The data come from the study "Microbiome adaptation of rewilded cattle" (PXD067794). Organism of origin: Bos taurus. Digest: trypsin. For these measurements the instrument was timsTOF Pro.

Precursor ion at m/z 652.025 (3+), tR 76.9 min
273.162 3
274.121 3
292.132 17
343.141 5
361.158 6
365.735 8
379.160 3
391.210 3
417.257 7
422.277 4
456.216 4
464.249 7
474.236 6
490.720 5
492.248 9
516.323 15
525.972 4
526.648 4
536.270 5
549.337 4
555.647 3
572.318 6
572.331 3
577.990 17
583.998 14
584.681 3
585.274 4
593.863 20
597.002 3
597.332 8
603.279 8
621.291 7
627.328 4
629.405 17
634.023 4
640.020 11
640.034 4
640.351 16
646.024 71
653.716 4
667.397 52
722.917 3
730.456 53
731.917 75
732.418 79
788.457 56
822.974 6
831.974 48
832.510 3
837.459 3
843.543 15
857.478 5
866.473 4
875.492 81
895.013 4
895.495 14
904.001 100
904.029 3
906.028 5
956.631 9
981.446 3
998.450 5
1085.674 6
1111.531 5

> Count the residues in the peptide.
Residue count: 17.

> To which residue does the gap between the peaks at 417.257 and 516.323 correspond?
Peak-to-peak difference 99.066; matches valine (V), residue mass 99.068.

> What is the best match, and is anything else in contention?
FGSSLEFTELLTLVNRK 0.99

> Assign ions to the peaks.
b3-H2O = 274.121 | b3 = 292.132 | y6(2+) = 365.735 | b4 = 379.160 | y3 = 417.257 | y7(2+) = 422.277 | a5 = 464.249 | b5-H2O = 474.236 | b5 = 492.248 | y4 = 516.323 | y15(3+) = 583.998 | y10(2+) = 593.863 | b6-H2O = 603.279 | b6 = 621.291 | y5 = 629.405 | precursor-H2O(3+) = 646.024 | y11(2+) = 667.397 | y12-H2O(2+) = 722.917 | y6 = 730.456 | y12(2+) = 731.917 | y12(2+) M+1 = 732.418 | y13(2+) = 788.457 | y14-H2O(2+) = 822.974 | y14(2+) = 831.974 | y7 = 843.543 | y15-H2O(2+) = 866.473 | y15(2+) = 875.492 | y16-H2O(2+) = 895.013 | b16-H2O(2+) = 895.495 | y16(2+) = 904.001 | y8 = 956.631 | b9 = 998.450 | y9 = 1085.674 | b10 = 1111.531